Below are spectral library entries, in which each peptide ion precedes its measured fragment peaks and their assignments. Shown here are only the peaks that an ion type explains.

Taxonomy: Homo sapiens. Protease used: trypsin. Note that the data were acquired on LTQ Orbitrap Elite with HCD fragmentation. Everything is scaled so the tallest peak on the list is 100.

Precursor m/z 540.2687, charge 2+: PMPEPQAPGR
175.119 3 y1
199.108 20 int PE-CO
201.105 48 a2
226.117 4 int PQ
227.102 21 int PE
229.100 17 b2
297.155 5 int PQA
304.663 3 y6-NH3++
312.166 3 y3-NH3
313.174 45 y6++
329.192 10 y3
358.144 2 int MPE
383.203 1 y4-NH3
400.230 8 y4
417.216 3 y8-H2O++
426.222 13 y8++
452.215 1 int PEPQ
455.195 2 b4
491.739 3 y9++
511.266 2 y5-NH3
523.251 4 int PEPQA
528.287 5 y5
608.314 4 y6-NH3
625.341 95 y6
736.372 3 y7-H2O
754.386 8 y7
833.425 1 y8-H2O
834.410 3 y8-NH3
851.435 100 y8
982.472 4 y9
How sure: confident

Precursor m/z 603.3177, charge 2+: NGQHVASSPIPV
215.139 100 y2
237.134 1 int HV
409.192 2 a4
420.163 2 b4-NH3
430.703 1 b9-H2O++
437.189 9 b4
508.261 7 a5
519.229 2 b5-NH3
536.257 15 b5
579.297 1 a6
590.268 2 b6-NH3
607.293 10 b6
676.315 2 b7-H2O
694.322 4 b7
753.366 1 a8
763.346 12 b8-H2O
781.357 11 b8
860.400 4 b9-H2O
878.410 3 b9
963.497 5 a10
973.491 2 b10-H2O
974.463 2 b10-NH3
991.494 12 b10
How sure: confident

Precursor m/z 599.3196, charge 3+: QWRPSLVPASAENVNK
129.102 32 y1-H2O
130.086 22 y1-NH3
147.113 31 y1
261.152 14 y2
375.702 16 b6-H2O++
384.708 27 b6++
465.239 47 y9++
471.248 17 b3
655.333 16 b5
740.416 37 a6
751.389 18 b6-NH3
761.369 64 y7
768.410 100 b6
832.422 27 y8
867.487 83 b7
929.467 67 y9
How sure: confident

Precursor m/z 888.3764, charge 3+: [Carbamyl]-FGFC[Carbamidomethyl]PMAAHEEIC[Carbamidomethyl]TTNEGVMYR
120.080 100 immonium F
133.043 25 immonium C(cam)
136.075 13 immonium Y
163.086 35 a1
175.119 9 y1
177.102 12 int GF-CO
191.081 14 b1
205.097 12 int GF
209.103 4 int AH
248.103 32 b2
267.110 4 int HE
300.137 8 int PMA
308.105 4 int FC[Carbamidomethyl]
338.181 5 y2
365.126 9 int GFC[Carbamidomethyl]
367.176 11 a3
371.173 5 int PMAA
389.130 5 int C[Carbamidomethyl]PM
395.170 13 b3
460.166 3 int C[Carbamidomethyl]PMA
469.221 11 y3
508.231 8 int PMAAH
625.311 23 y5
637.278 9 int PMAAHE
754.356 8 y6
861.366 4 y14-NH3++
868.395 16 y7
869.876 10 y14++
870.382 13 y14++ iso1
905.400 4 y15++
940.911 4 y16++
969.443 15 y8
1046.458 7 y18-NH3++
1054.970 29 y18++
1070.491 14 y9
1126.474 6 y19-NH3++
1134.985 11 y19++
1213.502 3 y10-NH3
1230.527 25 y10
1237.018 6 y21++
1343.608 10 y11
1472.651 12 y12
1601.695 13 y13
1738.748 8 y14
1809.791 4 y15
How sure: fairly confident